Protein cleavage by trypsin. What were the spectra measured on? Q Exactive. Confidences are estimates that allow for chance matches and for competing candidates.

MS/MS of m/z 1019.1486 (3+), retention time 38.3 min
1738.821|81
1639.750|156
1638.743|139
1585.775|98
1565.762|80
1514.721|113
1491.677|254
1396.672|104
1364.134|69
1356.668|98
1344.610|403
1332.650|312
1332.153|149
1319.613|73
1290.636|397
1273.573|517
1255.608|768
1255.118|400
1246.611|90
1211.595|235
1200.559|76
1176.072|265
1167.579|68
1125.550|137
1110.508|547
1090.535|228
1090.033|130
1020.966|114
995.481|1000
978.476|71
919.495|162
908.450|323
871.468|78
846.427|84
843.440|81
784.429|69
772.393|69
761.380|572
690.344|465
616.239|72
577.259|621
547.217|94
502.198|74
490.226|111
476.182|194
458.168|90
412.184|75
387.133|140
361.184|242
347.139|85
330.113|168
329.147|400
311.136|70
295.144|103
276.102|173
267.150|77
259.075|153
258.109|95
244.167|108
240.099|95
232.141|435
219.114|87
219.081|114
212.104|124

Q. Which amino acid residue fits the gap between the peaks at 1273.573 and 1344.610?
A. Taking the difference yields 71.037, in agreement with alanine (A), residue mass 71.037.

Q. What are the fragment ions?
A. 232.141 -> y2 | 361.184 -> y3 | 490.226 -> y4 | 577.259 -> y5 | 690.344 -> y6 | 761.380 -> y7 | 908.450 -> y8 | 995.481 -> y9 | 1110.508 -> y10 | 1273.573 -> y11 | 1344.610 -> y12 | 1491.677 -> y13 | 1638.743 -> y14 | 1090.033 -> y19^2 | 1125.550 -> y20^2 | 1176.072 -> y21^2 | 1211.595 -> y22^2 | 1255.118 -> y23^2 | 1290.636 -> y24^2 | 1364.134 -> y25^2 | 329.147 -> b3 | 476.182 -> b4 | 547.217 -> b5 | 311.136 -> b3-H2O | 412.184 -> b4-CH4SO | 458.168 -> b4-H2O | 616.239 -> b6-H2O | 219.081 -> int. M(ox)A | 219.114 -> int. FA | 240.099 -> int. EQ-H2O | 258.109 -> int. EQ | 267.150 -> int. FF-CO | 276.102 -> int. QM(ox) | 295.144 -> int. FF | 347.139 -> int. QM(ox)A | 1090.535 -> y19^2 isotope | 1639.750 -> y14 isotope

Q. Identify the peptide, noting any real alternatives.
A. AEQM(ox)ASATAGLRDVFFAYDSFAISEEGR (prob. 0.99)

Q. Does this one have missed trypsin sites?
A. Total missed: 1 (after R12).

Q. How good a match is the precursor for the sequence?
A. The deviation from the calculated m/z of 1019.1416 is +6.9 ppm.

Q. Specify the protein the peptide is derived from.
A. Peptidoglycan-associated protein (pal, A0A0K2GHI3), residues 127 to 154.

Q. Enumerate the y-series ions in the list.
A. y2, y3, y4, y5, y6, y7, y8, y9, y10, y11, y12, y13, y14, y19, y20, y21, y22, y23, y24 and y25.